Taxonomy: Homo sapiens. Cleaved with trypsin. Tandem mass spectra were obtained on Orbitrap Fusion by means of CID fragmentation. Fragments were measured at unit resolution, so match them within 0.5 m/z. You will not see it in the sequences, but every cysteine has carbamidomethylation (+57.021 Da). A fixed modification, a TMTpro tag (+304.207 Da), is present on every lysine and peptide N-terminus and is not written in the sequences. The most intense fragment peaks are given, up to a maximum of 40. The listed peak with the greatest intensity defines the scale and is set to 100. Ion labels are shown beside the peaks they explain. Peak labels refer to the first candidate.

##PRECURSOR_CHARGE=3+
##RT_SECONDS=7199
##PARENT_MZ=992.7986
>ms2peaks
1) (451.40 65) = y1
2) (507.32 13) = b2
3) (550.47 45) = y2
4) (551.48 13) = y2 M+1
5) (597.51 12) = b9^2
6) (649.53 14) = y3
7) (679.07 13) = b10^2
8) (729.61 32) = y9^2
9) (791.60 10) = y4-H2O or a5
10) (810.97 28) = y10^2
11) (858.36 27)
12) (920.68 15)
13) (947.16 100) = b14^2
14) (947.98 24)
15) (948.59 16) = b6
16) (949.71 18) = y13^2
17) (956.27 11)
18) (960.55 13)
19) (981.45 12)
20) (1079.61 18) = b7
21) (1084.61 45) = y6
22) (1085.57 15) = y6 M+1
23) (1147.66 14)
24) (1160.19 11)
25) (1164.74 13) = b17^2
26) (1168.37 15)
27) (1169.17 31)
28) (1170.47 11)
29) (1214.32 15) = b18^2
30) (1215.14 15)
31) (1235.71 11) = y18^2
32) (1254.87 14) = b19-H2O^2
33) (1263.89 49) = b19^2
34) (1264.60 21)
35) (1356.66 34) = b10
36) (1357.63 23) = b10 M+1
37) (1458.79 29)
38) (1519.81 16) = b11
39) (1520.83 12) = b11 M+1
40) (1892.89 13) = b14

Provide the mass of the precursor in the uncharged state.
(m/z − 1.00728) × 3 = 2975.374 Da.

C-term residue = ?
Residue: lysine (K).

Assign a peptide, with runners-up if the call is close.
  TTPQSEMGGYYCNVCDCVVK (confidence 0.99)